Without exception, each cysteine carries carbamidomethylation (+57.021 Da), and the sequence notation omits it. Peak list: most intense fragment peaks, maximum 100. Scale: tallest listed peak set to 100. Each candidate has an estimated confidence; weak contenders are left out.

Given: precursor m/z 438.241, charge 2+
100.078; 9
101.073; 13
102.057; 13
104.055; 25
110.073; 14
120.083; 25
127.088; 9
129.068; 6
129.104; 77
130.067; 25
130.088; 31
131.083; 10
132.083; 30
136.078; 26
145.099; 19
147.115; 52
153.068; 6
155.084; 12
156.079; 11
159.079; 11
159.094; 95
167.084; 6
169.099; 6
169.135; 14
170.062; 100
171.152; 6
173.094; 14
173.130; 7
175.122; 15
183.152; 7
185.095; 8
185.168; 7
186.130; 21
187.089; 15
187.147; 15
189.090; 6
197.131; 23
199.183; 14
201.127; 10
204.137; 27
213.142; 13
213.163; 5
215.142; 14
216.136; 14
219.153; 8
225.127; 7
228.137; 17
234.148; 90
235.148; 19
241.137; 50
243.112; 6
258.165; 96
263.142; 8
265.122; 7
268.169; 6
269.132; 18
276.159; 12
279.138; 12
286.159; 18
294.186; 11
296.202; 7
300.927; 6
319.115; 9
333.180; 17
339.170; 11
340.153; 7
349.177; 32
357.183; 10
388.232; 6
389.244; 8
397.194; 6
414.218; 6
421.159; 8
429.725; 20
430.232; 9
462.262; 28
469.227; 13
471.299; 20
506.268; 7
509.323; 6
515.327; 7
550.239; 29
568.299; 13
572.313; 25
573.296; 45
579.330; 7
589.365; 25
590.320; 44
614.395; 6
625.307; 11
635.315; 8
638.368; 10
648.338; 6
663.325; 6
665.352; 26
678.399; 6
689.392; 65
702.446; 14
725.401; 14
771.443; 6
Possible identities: {"WVQIDSK": "almost certain, 99%"}
Modifications: none | Monoisotopic mass: 874.4549 Da | Backbone bonds with an ion: 6 of 6 | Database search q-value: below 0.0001 | Residues the ladder does not order: none
Fragment annotation:
101.073,Q immonium
129.104,y1-H2O
130.088,y1-NH3
147.115,y1
159.094,W immonium
216.136,y2-H2O
234.148,y2
258.165,a2
286.159,b2
349.177,y3
357.183,internal-QID
397.194,b3-NH3
414.218,b3
429.725,prec-NH3++
462.262,y4
572.313,y5-H2O
573.296,y5-NH3
590.320,y5
625.307,b5-NH3
689.392,y6

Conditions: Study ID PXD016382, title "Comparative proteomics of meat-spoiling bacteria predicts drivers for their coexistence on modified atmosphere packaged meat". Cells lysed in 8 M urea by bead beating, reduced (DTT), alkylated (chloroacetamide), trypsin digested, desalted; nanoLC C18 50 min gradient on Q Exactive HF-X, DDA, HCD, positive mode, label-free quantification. Recorded for this sample: material: bacterial cells; medium: meat simulation medium; time: exponential growth phase. Digest: trypsin. Recorded with HCD fragmentation (instrument: Q Exactive HF-X).